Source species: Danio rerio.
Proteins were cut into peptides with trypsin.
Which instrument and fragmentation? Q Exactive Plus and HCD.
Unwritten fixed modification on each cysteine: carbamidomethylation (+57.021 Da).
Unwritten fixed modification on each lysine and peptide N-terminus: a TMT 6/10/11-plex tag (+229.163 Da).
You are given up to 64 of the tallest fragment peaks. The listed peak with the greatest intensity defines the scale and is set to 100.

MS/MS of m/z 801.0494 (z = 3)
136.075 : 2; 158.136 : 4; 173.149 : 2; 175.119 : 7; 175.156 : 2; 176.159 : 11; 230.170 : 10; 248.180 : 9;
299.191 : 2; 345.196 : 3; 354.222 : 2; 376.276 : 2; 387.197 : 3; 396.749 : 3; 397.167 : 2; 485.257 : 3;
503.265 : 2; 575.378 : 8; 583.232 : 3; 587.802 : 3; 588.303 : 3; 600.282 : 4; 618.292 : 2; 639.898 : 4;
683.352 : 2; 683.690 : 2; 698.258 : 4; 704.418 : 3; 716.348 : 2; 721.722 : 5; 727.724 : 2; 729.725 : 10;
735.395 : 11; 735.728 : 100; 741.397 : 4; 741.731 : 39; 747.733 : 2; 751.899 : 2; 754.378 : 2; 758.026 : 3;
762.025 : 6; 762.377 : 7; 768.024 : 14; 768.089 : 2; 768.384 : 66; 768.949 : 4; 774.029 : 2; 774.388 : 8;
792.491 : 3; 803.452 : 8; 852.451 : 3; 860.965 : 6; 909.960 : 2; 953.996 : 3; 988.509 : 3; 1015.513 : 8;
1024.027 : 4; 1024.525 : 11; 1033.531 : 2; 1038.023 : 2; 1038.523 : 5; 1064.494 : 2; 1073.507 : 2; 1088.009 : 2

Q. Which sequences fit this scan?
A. S(ph)ADDS(ph)EEEKPYKR
Certainty: secure
Next best: n/a

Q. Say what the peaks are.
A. {"136.075": "imm Y", "175.119": "y1", "230.170": "intact tag", "396.749": "y4++", "397.167": "b1", "485.257": "b3-H3PO4", "575.378": "y5++", "583.232": "b3", "600.282": "b4-H3PO4", "639.898": "y6++", "698.258": "b4", "704.418": "y7++", "768.384": "prec-H3PO4+++", "792.491": "y4", "803.452": "y9-H3PO4++", "860.965": "y10-H3PO4++", "909.960": "y10++", "953.996": "y12-H3PO4++"}

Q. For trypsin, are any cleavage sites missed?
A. 1: after K12.

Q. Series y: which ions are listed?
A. y1, y4, y5, y6, y7 and y10.

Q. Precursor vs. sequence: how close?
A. The expected m/z is 801.0479, making the error +1.8 ppm.

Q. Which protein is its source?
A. Heterogeneous nuclear ribonucleoprotein K (hnrnpk, F1QWB4), residues 23 to 35.